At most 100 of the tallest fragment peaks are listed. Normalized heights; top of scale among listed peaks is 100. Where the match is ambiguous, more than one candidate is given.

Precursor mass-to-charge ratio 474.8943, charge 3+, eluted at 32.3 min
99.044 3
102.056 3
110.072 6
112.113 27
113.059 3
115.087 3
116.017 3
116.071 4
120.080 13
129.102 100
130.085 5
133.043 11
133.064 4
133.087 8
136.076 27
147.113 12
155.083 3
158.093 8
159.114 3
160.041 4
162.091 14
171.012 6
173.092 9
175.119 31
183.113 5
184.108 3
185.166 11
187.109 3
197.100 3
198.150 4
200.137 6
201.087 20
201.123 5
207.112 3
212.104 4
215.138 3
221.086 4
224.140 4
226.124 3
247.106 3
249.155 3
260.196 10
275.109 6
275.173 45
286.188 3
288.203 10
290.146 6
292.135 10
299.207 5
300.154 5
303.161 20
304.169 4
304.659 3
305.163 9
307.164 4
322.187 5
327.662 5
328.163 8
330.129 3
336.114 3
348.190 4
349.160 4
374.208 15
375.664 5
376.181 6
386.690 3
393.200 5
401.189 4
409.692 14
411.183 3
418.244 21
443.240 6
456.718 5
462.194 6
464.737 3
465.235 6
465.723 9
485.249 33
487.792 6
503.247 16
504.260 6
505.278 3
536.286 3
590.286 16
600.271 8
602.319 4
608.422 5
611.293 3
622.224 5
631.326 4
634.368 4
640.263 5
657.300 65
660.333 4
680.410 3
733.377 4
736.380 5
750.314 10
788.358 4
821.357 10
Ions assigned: {"imm. E": 102.056, "y1-H2O": 129.102, "y1-NH3": 130.085, "imm. C(cam)": 133.043, "imm. Y": 136.076, "y1": 147.113, "a1": 162.091, "a2": 275.173, "y2-NH3": 286.188, "int. AEV": 300.154, "b3": 374.208, "y6++": 375.664, "y7++": 411.183, "y3": 418.244, "b4": 503.247, "y5": 590.286, "b5": 602.319, "y6": 750.314, "y7": 821.357}
Peptide call: [+26.0157]-YLAEVAC[+57.0215]GDDRK [strong]
Modifications: an acetaldehyde adduct on the N-terminus and carbamidomethylation on C7
Bond coverage: 7 of 11
Protein match: 14-3-3 protein theta (Ywhaq, P68254)
Organism: Mus musculus
Precursor neutral mass: 1421.661 Da

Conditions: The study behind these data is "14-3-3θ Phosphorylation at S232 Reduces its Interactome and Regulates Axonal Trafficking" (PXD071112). The biological source of the sample is Mus musculus. Sample details: material: cerebral cortex; genotype: Cre control; sex: male; time: 3 months of age; extract: anti-14-3-3θ immunoprecipitation. Peptides were generated by digestion with trypsin. Fragmentation by HCD; spectra measured on LTQ Orbitrap Velos.